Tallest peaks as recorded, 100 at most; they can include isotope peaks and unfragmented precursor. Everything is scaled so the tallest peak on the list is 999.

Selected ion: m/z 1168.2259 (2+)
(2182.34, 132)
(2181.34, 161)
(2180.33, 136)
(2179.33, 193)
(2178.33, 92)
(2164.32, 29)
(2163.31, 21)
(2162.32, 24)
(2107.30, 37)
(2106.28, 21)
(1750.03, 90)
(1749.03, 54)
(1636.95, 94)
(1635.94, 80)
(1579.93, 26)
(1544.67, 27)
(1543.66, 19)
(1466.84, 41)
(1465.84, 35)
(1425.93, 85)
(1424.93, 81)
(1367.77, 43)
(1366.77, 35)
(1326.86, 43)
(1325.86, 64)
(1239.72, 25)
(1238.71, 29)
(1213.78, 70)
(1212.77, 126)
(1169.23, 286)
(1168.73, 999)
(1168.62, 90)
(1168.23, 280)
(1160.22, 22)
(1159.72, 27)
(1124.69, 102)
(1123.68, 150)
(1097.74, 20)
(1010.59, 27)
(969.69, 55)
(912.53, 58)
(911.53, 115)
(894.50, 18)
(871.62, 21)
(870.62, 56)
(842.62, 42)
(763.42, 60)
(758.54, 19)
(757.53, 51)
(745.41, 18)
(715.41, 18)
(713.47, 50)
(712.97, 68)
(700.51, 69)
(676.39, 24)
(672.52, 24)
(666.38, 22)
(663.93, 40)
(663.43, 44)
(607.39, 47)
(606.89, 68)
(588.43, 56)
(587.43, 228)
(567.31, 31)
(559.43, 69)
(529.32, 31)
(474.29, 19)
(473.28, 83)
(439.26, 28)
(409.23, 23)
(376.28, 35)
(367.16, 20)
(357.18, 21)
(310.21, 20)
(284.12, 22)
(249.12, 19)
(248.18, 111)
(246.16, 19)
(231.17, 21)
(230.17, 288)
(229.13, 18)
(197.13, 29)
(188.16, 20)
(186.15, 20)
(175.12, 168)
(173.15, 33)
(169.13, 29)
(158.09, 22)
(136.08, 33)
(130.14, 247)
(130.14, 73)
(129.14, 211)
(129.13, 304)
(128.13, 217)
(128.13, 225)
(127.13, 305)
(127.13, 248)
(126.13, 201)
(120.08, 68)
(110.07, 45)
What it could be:
1. [+229.1629]-K[+229.1629]IGLVQDLVPVLEQVAR: 0.99
Elemental formula: C101[13C]8H189N25[15N]2O28
Calculated monoisotopic mass: 2334.4404 Da
Bonds covered: 13 of 16
Order not fixed by the main ion series: P10-V11, L12-E13, Q14-V15
Matched peaks: y1 = 175.12, y2 = 246.16, y4 = 473.28, y6 = 715.41, y8 = 911.53, y9 = 1010.59, y10 = 1123.68, y11 = 1238.71, y12 = 1366.77, y13 = 1465.84, y15 = 1635.94, y16 = 1749.03, b1 = 587.43, b2 = 700.51, b3 = 757.53, b4 = 870.62, b5 = 969.69, b6 = 1097.74, b7 = 1212.77, b8 = 1325.86, b8²⁺ = 663.43, b9 = 1424.93, b9²⁺ = 712.97, y1-NH3 = 158.09, y2-NH3 = 229.13, y8-NH3 = 894.50, a1 = 559.43, a2 = 672.52, a4 = 842.62, precursor-NH3²⁺ = 1159.72, precursor²⁺ = 1168.23, int VP-CO = 169.13, int VP = 197.13, int LVP = 310.21, int QDL = 357.18, int PVLE = 439.26, int PVLEQ = 567.31, int PVLEQV = 666.38, tag ion = 230.17, tag reporter = 126.13, tag reporter = 127.13, tag reporter = 127.13, tag reporter = 128.13, tag reporter = 128.13, tag reporter = 129.13, tag reporter = 129.14, tag reporter = 130.14, tag reporter = 130.14, tag ion M+1 = 231.17, y4 M+1 = 474.29, b1 M+1 = 588.43, b8²⁺ M+1 = 663.93, b9²⁺ M+1 = 713.47, b3 M+1 = 758.54, b4 M+1 = 871.62, y8 M+1 = 912.53, y10 M+1 = 1124.69, precursor-NH3²⁺ M+1 = 1160.22, b7 M+1 = 1213.78, y11 M+1 = 1239.72, b8 M+1 = 1326.86, y12 M+1 = 1367.77, b9 M+1 = 1425.93, y13 M+1 = 1466.84, y15 M+1 = 1636.95, y16 M+1 = 1750.03

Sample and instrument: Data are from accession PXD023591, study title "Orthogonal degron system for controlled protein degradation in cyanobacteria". This sample is of Synechococcus elongatus PCC 7942 = FACHB-805 origin. Recorded for this sample: strain: PCC 7942; method: TMT labelling, nanoLC-MS/MS Q Exactive HF-X, HCD DDA; mixed conditions: uninduced, 2 h induced, 4 h induced degron system (3 replicates each). Cleaved with trypsin.